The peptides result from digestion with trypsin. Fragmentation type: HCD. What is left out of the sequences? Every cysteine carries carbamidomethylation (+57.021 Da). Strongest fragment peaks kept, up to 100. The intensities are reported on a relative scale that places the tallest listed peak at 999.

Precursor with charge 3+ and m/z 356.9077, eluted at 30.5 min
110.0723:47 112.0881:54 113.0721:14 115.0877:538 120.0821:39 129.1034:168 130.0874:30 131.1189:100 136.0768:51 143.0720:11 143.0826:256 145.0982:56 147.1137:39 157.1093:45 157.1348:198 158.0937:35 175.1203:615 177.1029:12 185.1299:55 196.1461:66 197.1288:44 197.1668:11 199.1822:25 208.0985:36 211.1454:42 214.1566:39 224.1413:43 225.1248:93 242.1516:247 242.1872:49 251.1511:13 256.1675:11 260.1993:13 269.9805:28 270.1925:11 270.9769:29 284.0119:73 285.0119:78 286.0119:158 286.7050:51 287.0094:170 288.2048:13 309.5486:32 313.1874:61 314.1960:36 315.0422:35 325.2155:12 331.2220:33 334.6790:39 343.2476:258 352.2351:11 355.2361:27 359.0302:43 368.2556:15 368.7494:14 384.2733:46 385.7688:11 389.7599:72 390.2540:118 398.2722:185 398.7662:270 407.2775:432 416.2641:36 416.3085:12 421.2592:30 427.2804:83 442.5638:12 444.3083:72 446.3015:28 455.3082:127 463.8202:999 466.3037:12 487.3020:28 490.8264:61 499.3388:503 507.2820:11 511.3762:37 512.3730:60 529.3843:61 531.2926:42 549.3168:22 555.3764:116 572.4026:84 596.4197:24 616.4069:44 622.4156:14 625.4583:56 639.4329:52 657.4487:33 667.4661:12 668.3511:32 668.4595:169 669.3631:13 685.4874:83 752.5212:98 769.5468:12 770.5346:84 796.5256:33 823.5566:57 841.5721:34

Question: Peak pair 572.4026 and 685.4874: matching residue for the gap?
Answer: That is a gap of 113.0848, so it matches leucine or isoleucine (L/I) (residue mass 113.0841).

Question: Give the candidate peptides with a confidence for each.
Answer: AALQLKLRR
Match probability: 99%
Also possible: none found

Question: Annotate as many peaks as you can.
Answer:
112.0881: imm(R-17)
115.0877: a2
143.0826: b2
157.1093: y1-18
157.1348: int(AL-28)
158.0937: y1-17
175.1203: y1
185.1299: int(AL)
214.1566: int(LQ-28)
242.1516: int(LQ)
242.1872: int(LK)
256.1675: b3
270.1925: int(LR)
286.7050: y4^2+
309.5486: y7^3+
313.1874: int(ALQ)
314.1960: y2-17
331.2220: y2
343.2476: y5^2+
355.2361: int(LQL)
398.7662: y6-17^2+
407.2775: y6^2+
427.2804: y3-17
444.3083: y3
455.3082: y7-17^2+
463.8202: y7^2+
490.8264: y8-17^2+
499.3388: y8^2+
511.3762: int(LKLR)
555.3764: y4-17
572.4026: y4
668.4595: y5-17
685.4874: y5
796.5256: y6-17